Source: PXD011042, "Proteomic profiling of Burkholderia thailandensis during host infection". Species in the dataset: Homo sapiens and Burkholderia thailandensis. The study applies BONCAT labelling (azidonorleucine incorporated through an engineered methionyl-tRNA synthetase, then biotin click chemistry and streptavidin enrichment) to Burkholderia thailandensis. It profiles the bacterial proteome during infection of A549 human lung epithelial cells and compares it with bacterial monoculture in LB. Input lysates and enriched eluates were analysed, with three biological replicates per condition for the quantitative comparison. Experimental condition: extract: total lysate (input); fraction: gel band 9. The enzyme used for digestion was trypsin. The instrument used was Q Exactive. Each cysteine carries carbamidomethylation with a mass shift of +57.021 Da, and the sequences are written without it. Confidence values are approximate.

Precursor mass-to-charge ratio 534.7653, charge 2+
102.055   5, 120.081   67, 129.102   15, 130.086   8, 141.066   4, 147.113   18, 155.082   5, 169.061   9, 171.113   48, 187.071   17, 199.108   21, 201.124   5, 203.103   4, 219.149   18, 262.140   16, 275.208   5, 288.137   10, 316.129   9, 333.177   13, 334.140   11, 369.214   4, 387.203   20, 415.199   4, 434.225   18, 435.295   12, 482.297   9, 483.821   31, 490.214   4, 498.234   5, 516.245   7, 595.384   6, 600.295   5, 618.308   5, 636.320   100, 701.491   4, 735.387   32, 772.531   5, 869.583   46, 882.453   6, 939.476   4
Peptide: EGFVTTTADK
Confidence: confident, 99%
Modified residues: none; Explained intensity: 59%; Taxon: Burkholderia thailandensis; Measured neutral mass: 1067.516 Da; Residues the ladder does not order: none
Marked peaks: 147.11 is y1+ | 262.14 is y2+ | 333.18 is y3+ | 434.23 is y4+ | 636.32 is y6+ | 735.39 is y7+ | 882.45 is y8+ | 939.48 is y9+ | 187.07 is b2+ | 334.14 is b3+ | 129.10 is y1-H2O+ | 130.09 is y1-NH3+ | 618.31 is y6-H2O+ | 169.06 is b2-H2O+ | 316.13 is b3-H2O+ | 415.20 is b4-H2O+ | 516.25 is b5-H2O+ | 102.06 is a1+ | 201.12 is int(VT) | 203.10 is int(TT) | 120.08 is imm(F)